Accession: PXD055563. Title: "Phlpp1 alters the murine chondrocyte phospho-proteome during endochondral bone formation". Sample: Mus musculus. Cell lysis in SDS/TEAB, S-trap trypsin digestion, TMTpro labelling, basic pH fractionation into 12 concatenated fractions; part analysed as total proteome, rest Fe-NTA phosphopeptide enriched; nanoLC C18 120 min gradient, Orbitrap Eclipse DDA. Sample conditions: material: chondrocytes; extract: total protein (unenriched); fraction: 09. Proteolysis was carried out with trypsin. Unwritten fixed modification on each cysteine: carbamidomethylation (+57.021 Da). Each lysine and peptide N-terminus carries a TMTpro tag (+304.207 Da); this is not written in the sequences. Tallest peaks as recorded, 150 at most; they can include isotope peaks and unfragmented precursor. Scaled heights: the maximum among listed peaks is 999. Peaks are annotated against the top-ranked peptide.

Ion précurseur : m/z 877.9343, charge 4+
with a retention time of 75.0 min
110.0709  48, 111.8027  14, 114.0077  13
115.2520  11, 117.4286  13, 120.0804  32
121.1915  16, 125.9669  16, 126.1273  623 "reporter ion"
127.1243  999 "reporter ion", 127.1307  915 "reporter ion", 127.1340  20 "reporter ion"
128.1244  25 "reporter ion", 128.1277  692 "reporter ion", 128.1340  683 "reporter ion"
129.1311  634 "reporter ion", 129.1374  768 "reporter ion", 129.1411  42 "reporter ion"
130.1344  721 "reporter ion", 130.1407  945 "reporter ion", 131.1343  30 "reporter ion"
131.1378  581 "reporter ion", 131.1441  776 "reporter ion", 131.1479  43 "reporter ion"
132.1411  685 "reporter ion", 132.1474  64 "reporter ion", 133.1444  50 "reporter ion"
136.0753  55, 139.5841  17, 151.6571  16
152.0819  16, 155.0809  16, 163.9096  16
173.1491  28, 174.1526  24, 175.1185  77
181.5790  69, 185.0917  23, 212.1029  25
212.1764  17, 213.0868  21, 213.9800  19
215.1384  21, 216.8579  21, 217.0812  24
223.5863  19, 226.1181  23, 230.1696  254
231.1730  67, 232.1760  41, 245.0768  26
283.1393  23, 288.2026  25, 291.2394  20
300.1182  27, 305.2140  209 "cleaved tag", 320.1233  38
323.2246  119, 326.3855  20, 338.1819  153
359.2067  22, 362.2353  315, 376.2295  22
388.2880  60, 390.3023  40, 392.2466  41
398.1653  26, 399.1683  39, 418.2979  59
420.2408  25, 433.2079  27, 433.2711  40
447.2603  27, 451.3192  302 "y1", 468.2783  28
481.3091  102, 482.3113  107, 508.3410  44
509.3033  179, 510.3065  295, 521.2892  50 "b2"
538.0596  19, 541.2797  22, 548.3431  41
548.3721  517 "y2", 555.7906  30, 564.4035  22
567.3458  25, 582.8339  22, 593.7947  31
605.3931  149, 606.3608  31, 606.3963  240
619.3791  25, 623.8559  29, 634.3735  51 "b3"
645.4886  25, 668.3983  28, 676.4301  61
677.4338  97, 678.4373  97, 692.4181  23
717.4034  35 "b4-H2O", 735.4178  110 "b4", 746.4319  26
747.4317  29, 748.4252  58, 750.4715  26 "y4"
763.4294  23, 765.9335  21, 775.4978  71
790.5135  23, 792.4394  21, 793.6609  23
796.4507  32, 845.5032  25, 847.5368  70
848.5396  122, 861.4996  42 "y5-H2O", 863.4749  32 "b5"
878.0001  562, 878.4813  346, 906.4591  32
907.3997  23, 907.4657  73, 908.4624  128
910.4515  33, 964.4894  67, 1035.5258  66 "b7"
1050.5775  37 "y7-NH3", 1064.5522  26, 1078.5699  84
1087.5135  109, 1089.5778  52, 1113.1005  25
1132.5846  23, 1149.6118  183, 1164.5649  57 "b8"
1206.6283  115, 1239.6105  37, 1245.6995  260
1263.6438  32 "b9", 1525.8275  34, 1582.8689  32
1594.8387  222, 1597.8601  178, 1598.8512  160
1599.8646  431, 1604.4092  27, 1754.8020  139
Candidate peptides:
* TDLTQGDEVIDTTSEAGETSSTSETTPK, 90%
Elemental formula: C132[13C]14H240N32[15N]4O62
Theoretical neutral mass: 3507.7085 Da
Bonds covered: 10 of 27
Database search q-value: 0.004
Species: Mus musculus
Residues the ladder does not order: T1-D2, G6-D7, I10-E24
Likely also present: GFPGQDGLAGPK/2 at m/z 876.50, with b2 509.3033, y3 605.3931, b3 606.3608, y4 676.4301, b6 906.4591